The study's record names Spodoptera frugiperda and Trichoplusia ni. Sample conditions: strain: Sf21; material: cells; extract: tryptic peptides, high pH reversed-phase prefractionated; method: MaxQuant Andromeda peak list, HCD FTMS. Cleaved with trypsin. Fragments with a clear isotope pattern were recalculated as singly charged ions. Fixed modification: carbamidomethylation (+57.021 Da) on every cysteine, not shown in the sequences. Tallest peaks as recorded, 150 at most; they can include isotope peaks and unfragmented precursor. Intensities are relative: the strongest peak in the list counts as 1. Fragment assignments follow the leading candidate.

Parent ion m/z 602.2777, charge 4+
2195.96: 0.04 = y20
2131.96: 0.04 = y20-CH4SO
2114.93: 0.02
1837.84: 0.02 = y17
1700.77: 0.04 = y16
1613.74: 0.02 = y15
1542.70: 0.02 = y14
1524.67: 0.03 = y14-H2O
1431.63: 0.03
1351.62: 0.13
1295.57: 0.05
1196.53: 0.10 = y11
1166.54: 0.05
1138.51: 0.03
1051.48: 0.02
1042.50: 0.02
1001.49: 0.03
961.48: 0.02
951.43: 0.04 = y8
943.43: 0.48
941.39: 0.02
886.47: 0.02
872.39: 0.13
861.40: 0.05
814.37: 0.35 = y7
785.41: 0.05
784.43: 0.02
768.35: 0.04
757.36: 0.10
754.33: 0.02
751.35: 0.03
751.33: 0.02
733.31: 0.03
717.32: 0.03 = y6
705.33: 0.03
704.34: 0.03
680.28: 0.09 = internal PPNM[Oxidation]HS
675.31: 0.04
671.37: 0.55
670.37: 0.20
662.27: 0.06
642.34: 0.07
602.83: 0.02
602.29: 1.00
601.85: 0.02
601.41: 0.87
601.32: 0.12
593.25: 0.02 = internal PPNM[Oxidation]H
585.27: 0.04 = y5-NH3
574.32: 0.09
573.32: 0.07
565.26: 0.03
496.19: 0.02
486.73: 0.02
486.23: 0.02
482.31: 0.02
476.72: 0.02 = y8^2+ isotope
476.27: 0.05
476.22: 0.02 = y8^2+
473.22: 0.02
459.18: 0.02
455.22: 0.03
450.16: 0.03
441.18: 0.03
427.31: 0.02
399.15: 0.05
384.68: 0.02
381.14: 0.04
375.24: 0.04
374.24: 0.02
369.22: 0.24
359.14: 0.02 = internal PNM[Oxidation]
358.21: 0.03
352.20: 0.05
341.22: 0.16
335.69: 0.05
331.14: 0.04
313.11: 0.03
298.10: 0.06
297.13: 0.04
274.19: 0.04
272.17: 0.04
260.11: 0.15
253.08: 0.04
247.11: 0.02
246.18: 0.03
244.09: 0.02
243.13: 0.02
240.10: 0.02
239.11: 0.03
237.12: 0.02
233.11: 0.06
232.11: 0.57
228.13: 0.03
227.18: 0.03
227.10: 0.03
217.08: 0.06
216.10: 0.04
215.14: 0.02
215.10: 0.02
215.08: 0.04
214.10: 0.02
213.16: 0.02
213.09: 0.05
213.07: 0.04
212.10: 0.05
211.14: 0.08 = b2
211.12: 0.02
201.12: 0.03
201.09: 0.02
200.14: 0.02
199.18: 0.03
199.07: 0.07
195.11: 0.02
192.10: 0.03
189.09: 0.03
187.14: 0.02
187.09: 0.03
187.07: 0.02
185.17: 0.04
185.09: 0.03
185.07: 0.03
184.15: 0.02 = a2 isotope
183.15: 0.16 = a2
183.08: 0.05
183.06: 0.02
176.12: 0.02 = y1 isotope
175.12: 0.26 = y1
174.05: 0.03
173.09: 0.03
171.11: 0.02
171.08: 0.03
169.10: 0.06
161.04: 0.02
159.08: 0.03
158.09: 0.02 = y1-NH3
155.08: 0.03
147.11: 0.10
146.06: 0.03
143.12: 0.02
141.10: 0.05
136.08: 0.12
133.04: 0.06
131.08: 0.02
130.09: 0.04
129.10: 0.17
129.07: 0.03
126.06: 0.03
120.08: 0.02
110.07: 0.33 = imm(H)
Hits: {"LPPNM[Oxidation]HSAW[Trp->Kynurenin]GVGSTHPDPSQDR": 0.35}
Precursor neutral mass: 2405.082 Da